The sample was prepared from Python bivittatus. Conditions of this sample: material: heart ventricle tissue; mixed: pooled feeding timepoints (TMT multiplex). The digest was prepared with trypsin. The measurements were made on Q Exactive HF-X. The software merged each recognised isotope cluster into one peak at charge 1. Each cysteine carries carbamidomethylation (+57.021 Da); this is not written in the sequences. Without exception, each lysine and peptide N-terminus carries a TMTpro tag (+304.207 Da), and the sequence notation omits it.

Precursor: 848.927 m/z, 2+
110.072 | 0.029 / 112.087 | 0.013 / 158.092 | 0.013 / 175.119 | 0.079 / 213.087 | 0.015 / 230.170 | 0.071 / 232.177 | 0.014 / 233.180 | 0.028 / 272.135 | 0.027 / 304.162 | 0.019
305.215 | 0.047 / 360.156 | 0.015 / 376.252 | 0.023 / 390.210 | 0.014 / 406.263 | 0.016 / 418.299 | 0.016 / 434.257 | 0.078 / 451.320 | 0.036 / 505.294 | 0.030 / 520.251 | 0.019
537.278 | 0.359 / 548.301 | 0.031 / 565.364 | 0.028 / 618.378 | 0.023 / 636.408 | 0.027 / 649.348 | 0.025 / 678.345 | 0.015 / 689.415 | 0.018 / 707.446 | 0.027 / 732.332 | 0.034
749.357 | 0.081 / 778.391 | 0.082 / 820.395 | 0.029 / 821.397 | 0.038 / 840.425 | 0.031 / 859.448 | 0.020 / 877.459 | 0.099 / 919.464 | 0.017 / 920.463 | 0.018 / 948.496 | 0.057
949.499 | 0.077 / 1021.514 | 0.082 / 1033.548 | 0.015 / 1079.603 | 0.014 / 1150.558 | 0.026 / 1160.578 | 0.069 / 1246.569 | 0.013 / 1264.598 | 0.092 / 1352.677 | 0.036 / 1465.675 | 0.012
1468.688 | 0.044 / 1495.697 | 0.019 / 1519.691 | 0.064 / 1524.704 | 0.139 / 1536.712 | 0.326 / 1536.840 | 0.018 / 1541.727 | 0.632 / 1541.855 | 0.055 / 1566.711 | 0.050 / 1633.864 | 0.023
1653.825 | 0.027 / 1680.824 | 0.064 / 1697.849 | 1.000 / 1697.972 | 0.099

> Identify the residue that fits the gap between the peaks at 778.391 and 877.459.
The gap equals 99.068 and corresponds to valine (V), which has a residue mass of 99.068.

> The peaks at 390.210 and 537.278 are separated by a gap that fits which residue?
The observed gap, 147.068, agrees with the residue mass of phenylalanine (F), 147.068.

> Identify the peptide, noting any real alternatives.
  ENETVAPDFTNR - 0.98

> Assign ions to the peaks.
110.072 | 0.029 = ? / 112.087 | 0.013 = immonium R-NH3 / 158.092 | 0.013 = y1-NH3+ / 175.119 | 0.079 = y1+ / 213.087 | 0.015 = ? / 230.170 | 0.071 = ? / 232.177 | 0.014 = ? / 233.180 | 0.028 = ? / 272.135 | 0.027 = y2-NH3+ / 304.162 | 0.019 = ?
305.215 | 0.047 = tag ion / 360.156 | 0.015 = int. PDF / 376.252 | 0.023 = ? / 390.210 | 0.014 = y3+ / 406.263 | 0.016 = a1+ / 418.299 | 0.016 = ? / 434.257 | 0.078 = b1+ / 451.320 | 0.036 = ? / 505.294 | 0.030 = ? / 520.251 | 0.019 = y4-NH3+
537.278 | 0.359 = y4+ / 548.301 | 0.031 = b2+ / 565.364 | 0.028 = ? / 618.378 | 0.023 = ? / 636.408 | 0.027 = ? / 649.348 | 0.025 = a3+ / 678.345 | 0.015 = ? / 689.415 | 0.018 = ? / 707.446 | 0.027 = ? / 732.332 | 0.034 = y6-NH3+
749.357 | 0.081 = y6+ / 778.391 | 0.082 = b4+ / 820.395 | 0.029 = y7+ / 821.397 | 0.038 = ? / 840.425 | 0.031 = ? / 859.448 | 0.020 = b5-H2O+ / 877.459 | 0.099 = b5+ / 919.464 | 0.017 = y8+ / 920.463 | 0.018 = y8+ isotope / 948.496 | 0.057 = b6+
949.499 | 0.077 = ? / 1021.514 | 0.082 = ? / 1033.548 | 0.015 = ? / 1079.603 | 0.014 = ? / 1150.558 | 0.026 = ? / 1160.578 | 0.069 = b8+ / 1246.569 | 0.013 = y11-NH3+ / 1264.598 | 0.092 = ? / 1352.677 | 0.036 = ? / 1465.675 | 0.012 = ?
1468.688 | 0.044 = ? / 1495.697 | 0.019 = ? / 1519.691 | 0.064 = ? / 1524.704 | 0.139 = ? / 1536.712 | 0.326 = ? / 1536.840 | 0.018 = ? / 1541.727 | 0.632 = ? / 1541.855 | 0.055 = ? / 1566.711 | 0.050 = ? / 1633.864 | 0.023 = ?
1653.825 | 0.027 = ? / 1680.824 | 0.064 = ? / 1697.849 | 1.000 = ? / 1697.972 | 0.099 = ?

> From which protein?
Large ribosomal subunit protein uL18m (MRPL18, A0A9F2R8H7), residues 44 to 55.